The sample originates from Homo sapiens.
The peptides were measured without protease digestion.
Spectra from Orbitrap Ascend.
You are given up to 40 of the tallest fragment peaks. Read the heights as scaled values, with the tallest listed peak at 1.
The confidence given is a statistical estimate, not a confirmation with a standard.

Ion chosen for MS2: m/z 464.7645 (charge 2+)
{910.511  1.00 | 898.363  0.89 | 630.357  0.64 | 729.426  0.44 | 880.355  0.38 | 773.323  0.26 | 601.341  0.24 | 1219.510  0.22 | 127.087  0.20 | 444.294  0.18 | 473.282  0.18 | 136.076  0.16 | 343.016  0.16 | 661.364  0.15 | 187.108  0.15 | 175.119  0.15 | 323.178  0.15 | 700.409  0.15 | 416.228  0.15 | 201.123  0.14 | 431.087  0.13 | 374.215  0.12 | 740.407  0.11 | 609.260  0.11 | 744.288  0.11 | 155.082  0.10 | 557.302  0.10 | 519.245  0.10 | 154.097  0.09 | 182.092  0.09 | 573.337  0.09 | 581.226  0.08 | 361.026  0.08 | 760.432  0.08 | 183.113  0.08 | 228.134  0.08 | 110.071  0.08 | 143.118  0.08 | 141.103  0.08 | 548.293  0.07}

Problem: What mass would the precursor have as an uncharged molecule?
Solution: The expression (m/z − 1.00728) × 2 evaluates to 927.514 Da.

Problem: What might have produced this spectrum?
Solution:
1. QAVGEVVAR 0.99

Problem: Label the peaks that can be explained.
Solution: 175.119 is y1; 444.294 is y4; 573.337 is y5; 630.357 is y6; 729.426 is y7; 182.092 is b2-H2O; 228.134 is int AVG

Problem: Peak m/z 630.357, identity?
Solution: The peak at m/z 630.357 belongs to y6, i.e. the last 6 residues (GEVVAR), charge 1+.